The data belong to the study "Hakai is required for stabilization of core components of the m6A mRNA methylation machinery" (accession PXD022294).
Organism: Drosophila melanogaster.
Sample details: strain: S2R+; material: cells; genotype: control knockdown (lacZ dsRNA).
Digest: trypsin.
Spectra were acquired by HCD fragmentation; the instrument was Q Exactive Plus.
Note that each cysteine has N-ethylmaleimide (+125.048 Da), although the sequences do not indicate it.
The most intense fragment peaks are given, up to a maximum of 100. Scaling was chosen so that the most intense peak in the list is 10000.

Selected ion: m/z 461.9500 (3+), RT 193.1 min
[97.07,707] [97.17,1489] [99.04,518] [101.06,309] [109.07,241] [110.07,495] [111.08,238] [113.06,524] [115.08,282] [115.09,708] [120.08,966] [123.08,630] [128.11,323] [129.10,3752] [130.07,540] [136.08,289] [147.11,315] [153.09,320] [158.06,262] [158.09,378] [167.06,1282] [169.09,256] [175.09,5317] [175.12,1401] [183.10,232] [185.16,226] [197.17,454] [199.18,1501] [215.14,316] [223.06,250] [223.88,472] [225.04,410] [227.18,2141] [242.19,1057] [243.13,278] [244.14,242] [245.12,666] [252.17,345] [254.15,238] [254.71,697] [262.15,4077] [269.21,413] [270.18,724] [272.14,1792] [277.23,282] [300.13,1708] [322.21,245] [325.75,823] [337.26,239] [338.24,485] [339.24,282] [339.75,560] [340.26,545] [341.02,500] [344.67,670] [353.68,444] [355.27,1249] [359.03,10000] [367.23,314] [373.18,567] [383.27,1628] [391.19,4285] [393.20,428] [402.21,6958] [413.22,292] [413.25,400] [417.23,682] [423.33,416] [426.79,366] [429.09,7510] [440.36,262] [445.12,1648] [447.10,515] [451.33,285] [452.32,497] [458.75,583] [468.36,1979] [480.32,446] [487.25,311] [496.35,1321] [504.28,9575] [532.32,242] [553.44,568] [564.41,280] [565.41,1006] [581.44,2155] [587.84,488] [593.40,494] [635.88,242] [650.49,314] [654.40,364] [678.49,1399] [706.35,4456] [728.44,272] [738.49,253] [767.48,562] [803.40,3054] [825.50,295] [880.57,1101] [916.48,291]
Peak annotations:
158.09 y1-NH3
175.12 y1
199.18 internal LL-CO
215.14 internal LE-CO
227.18 internal LL
242.19 b2
243.13 internal LE
244.14 y2-H2O
245.12 y2-NH3
262.15 y2
272.14 internal PW(ox)-CO
300.13 internal PW(ox)
337.26 b3-H2O
338.24 b3-NH3
339.75 b6++
340.26 internal LLL
344.67 y5-H2O++
353.68 y5++
355.27 b3
373.18 y3-H2O
391.19 y3
393.20 y6-H2O++
402.21 y6++
413.22 internal LPW(ox)
440.36 a4
451.33 b4-NH3
458.75 y7++
468.36 b4
487.25 y4-NH3
504.28 y4
553.44 a5
564.41 b5-NH3
581.44 b5
635.88 y10++
650.49 a6
678.49 b6
706.35 y5
803.40 y6
880.57 b7
916.48 y7
Assignment: LKLLLPW(ox)LESR
P(correct): 90%
Modifications: oxidation on W7 | Explained intensity: 51% | Source protein: Clathrin heavy chain (Chc, P29742) | Protein positions: 856-866 | Measured neutral mass: 1382.828 Da